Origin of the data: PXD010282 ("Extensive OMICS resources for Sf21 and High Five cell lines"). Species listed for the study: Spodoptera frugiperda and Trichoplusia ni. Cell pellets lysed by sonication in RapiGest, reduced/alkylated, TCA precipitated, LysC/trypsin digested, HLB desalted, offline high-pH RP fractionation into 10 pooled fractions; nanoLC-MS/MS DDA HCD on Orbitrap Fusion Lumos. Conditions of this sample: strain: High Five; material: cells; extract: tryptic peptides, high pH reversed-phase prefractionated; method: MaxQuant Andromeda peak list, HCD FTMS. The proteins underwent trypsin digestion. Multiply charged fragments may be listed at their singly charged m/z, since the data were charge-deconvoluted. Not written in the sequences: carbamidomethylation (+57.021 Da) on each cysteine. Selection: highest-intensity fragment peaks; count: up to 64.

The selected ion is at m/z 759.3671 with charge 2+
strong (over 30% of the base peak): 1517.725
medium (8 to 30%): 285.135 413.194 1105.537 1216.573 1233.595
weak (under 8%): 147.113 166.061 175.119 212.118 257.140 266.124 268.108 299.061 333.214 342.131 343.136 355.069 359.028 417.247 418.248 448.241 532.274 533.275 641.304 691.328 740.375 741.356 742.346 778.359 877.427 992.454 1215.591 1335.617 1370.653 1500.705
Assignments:
m/z 147.11: y1 +K
m/z 333.21: y3 +SV
m/z 448.24: y4 +D
m/z 691.33: y6 +NE
m/z 778.36: y7 +S
m/z 877.43: y8 +V
m/z 992.45: y9 +D
m/z 1105.54: y10 +L
m/z 1233.60: y11 +Q
m/z 1370.65: y12 +H
m/z 285.14: b2 +FH
m/z 413.19: b3 +Q
m/z 641.30: b5 +LD
m/z 740.38: b6 +V
m/z 1215.59: y11-H2O
m/z 1216.57: y11-NH3
m/z 257.14: a2
m/z 1517.73: parent
m/z 266.12: int(HQ)
Match: FHQLDVSNEDSVK (confidence 99%)
Formula: C65H100N18O24; Monoisotopic mass: 1516.7158 Da; Precursor error: +2.5 ppm; Intensity explained: 84%; Bond coverage: 10 of 12; Protein match: Carbonyl reductase [NADPH] 3-like (LOC113494468, A0A7E5VJZ7); Protein positions: 78-90; Organism: Trichoplusia ni; Stretches of unproven order: N8-E9, S11-V12